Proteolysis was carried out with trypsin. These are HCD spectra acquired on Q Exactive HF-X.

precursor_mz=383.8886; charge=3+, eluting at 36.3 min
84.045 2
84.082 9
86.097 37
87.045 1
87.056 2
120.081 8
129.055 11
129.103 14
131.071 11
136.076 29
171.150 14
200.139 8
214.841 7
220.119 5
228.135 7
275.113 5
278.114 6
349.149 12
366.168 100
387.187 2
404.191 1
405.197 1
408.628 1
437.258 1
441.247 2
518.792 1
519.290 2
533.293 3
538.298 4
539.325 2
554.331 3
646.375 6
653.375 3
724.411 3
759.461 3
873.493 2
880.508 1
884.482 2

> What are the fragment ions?
- 405.197: y3
- 533.293: y4
- 646.375: y5
- 759.461: y6
- 873.493: y7
- 437.258: y7²⁺
- 518.792: y8²⁺
- 129.103: y1-H2O
- 387.187: y3-H2O
- 84.045: immonium E-H2O
- 84.082: immonium K-NH3
- 86.097: immonium L/I
- 87.056: immonium N
- 136.076: immonium Y

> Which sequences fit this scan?
LYNILKEEK
Confidence: 0.99

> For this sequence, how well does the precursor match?
Compared with the calculated m/z (383.8887), the error amounts to -0.1 ppm.

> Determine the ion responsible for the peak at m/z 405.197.
The ion y3 accounts for m/z 405.197: the last 3 residues (EEK), charge 1+.

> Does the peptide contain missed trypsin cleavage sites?
The sequence shows 1: after K6.